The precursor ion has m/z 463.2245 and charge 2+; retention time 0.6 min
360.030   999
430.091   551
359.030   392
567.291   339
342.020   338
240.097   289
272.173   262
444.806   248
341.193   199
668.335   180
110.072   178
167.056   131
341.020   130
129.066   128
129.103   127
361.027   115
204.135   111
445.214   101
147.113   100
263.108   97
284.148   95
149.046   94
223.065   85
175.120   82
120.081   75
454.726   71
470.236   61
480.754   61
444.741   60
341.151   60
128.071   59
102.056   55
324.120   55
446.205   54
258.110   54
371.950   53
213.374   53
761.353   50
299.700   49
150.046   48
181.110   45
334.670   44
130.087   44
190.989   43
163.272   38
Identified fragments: y1 (147.113); y2 (204.135); y3 (341.193); y4 (470.236); y5 (567.291); y5^2+ (284.148); y6 (668.335); y6^2+ (334.670); b2 (258.110); y1-H2O (129.103); y1-NH3 (130.087); b2-H2O (240.097); b3-H2O (341.151); a1 (102.056); imm. H (110.072)
Best candidate: EQTPEHGK
How sure: high, 99%
Modified residues: none
Bonds covered: 6 of 7
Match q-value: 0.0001
From protein: Ribosomal L1 domain-containing protein 1 (RSL1D1, O76021)
Residues: 338-345
Residues the ladder does not order: E1-Q2

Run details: Derived from Homo sapiens. Recorded for this sample: strain: U-2 OS; material: cells. Cleavage enzyme: trypsin. Recorded with HCD fragmentation (instrument: Q Exactive HF).